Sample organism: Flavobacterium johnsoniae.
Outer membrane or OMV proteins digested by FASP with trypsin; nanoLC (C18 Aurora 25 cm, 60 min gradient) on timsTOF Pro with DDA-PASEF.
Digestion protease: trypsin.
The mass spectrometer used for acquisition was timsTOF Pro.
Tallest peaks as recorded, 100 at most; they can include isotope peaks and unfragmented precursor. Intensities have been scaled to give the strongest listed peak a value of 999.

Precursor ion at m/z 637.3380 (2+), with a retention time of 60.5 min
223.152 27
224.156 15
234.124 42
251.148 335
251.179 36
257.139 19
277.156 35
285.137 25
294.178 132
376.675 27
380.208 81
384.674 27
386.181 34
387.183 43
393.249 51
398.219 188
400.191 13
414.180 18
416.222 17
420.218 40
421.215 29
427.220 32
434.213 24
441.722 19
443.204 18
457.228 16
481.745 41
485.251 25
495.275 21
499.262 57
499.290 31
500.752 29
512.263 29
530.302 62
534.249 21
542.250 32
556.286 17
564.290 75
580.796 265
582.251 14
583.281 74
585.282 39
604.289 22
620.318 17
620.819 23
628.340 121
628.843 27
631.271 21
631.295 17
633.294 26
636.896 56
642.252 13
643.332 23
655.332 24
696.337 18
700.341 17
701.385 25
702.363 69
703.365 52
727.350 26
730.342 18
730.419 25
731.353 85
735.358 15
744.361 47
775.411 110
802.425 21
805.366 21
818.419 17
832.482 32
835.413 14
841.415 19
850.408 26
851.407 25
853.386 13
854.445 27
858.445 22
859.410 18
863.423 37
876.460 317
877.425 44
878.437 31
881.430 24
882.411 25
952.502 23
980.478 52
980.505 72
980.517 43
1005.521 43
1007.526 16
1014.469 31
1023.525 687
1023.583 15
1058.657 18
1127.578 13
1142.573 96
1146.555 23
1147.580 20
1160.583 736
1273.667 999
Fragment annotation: 223.152 a2; 251.148 b2; 257.139 int(HF-CO); 277.156 y2-NH3; 285.137 int(HF); 294.178 y2; 380.208 b3-H2O; 386.181 int(HFT); 393.249 y3; 398.219 b3; 443.204 int(HFTG); 481.745 b9-H2O²⁺; 485.251 int(THVF); 499.262 b4; 512.263 y9²⁺; 530.302 y4; 556.286 b5; 564.290 b10²⁺; 580.796 y10²⁺; 628.340 precursor-H2O²⁺; 628.843 precursor-H2O²⁺ iso1; 643.332 b6; 744.361 b7; 775.411 y7; 858.445 y8-H2O; 863.423 b8-H2O; 876.460 y8; 881.430 b8; 952.502 a9; 980.505 b9; 1005.521 y9-H2O; 1023.525 y9; 1127.578 b10; 1142.573 y10-H2O; 1160.583 y10; 1273.667 precursor
Likeliest peptide: IHFTGSTHVFK
Posterior probability: 99%
Modified residues: none
Calculated monoisotopic mass: 1272.6615 Da
Error: -0.0 ppm
Matched intensity: 73%
Backbone bonds with an ion: 10 of 10
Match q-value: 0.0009
Protein match: L-glutamate gamma-semialdehyde dehydrogenase (SAMN05444388_101152, A0A1M5FX64)
Location: 261-271
Precursor neutral mass: 1272.661 Da
Stretches of unproven order: none